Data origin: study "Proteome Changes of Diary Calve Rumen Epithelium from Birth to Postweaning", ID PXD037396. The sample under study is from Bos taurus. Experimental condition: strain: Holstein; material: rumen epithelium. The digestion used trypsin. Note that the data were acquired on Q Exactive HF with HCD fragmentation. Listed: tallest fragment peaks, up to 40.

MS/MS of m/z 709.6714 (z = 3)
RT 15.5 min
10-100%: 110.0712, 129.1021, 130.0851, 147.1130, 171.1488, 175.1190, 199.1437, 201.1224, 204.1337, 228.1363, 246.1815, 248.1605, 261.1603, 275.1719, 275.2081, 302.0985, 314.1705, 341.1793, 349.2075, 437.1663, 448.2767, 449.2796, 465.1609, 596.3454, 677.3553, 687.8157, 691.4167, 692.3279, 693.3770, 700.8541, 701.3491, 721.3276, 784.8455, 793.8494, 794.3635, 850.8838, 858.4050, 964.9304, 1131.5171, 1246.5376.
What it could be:
- VVDLNPDKN[+0.9840]C[+57.0215]IHTDDDKK (confidence 0.99)
PTMs: deamidation on N9 and carbamidomethylation on C10 | Elemental formula: C88H143N25O34S | Theoretical neutral mass: 2125.9950 Da | Precursor error: -1.2 ppm | Backbone bonds with an ion: 11 of 17 | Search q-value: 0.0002 | Residues the ladder does not order: P6-D7, C10-I11, T13-D16
Assignments: 147.1130 [y1], 275.2081 [y2], 721.3276 [y6], 858.4050 [y7], 1131.5171 [y9], 1246.5376 [y10], 687.8157 [y11++], 793.8494 [y13++], 850.8838 [y14++], 964.9304 [y16++], 199.1437 [b2], 314.1705 [b3], 129.1021 [y1-H2O], 130.0851 [y1-NH3], 784.8455 [y13-H2O++], 171.1488 [a2], 228.1363 [internal LN], 341.1793 [internal PDK], 110.0712 [immonium H]